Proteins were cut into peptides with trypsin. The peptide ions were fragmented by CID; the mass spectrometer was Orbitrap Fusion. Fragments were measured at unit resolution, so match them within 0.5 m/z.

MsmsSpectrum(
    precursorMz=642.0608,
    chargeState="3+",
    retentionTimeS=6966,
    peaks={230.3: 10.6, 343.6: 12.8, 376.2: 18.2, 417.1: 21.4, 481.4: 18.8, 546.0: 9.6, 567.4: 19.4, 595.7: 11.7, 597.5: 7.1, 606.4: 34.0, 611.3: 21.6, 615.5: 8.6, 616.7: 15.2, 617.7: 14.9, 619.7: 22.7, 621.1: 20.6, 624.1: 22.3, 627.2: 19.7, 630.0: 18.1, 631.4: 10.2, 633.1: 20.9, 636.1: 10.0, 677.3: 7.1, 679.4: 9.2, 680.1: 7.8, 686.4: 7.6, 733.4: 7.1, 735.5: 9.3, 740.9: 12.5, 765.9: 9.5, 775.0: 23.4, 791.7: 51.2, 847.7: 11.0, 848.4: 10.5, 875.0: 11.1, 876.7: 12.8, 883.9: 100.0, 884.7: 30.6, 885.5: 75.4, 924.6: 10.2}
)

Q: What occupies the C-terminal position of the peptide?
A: K (lysine).

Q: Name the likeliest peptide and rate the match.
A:
#1 (tmt)-ITQYVEEVK(tmt)K(tmt): near certain, 99%

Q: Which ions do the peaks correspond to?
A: 376.2 (y1), 481.4 (y4^2+), 546.0 (y5^2+), 595.7 (y6^2+), 636.1 (prec-H2O^3+), 677.3 (y7^2+), 733.4 (y2), 735.5 (b4), 740.9 (y8^2+), 765.9 (b9-H2O^2+), 775.0 (b9^2+), 791.7 (y9^2+)

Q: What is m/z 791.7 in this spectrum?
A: m/z 791.7: y9^2+, the last 9 residues (TQYVEEVKK), charge 2+.

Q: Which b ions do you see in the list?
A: b4 and b9.

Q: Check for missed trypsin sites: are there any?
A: Missed cleavages: 1; C-terminal to K9.

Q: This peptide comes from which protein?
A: Syntaxin-2 (STX2, P32856), residues 46 to 55.